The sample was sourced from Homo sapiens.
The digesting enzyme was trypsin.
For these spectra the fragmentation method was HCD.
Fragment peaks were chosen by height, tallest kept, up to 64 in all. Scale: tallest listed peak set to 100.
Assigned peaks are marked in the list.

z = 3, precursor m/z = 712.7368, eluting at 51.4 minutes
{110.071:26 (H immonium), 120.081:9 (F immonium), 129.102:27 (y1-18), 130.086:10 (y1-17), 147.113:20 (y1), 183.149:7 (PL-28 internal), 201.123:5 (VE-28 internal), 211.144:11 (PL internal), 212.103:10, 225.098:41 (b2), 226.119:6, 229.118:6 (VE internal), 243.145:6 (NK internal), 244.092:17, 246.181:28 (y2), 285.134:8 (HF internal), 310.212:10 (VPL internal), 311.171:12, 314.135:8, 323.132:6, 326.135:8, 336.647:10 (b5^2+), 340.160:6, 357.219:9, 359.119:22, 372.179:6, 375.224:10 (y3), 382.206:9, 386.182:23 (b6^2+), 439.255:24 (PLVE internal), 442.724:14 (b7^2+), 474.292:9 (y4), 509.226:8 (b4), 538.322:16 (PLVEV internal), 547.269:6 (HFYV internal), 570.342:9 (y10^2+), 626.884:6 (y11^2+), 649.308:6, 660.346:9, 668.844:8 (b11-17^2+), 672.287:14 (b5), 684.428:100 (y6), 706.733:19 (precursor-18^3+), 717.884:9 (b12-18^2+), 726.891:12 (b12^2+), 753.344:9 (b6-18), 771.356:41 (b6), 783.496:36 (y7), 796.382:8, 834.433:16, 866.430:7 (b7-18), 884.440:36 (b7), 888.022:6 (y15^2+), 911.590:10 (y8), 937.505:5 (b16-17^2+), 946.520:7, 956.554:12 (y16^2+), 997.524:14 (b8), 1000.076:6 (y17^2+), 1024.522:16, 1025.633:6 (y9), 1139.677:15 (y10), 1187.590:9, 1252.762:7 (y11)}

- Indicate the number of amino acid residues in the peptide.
  Number of residues: 18.

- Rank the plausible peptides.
  HSHFYVIINNKVPLVEVK (99%)

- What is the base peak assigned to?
  The signal at m/z 684.428 corresponds to y6, namely the last 6 residues (PLVEVK), charge 1+.

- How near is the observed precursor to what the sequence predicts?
  Computed m/z 712.7370, giving -0.3 ppm error.

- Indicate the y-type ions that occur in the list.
  y1, y2, y3, y4, y6, y7, y8, y9, y10, y11, y15, y16 and y17.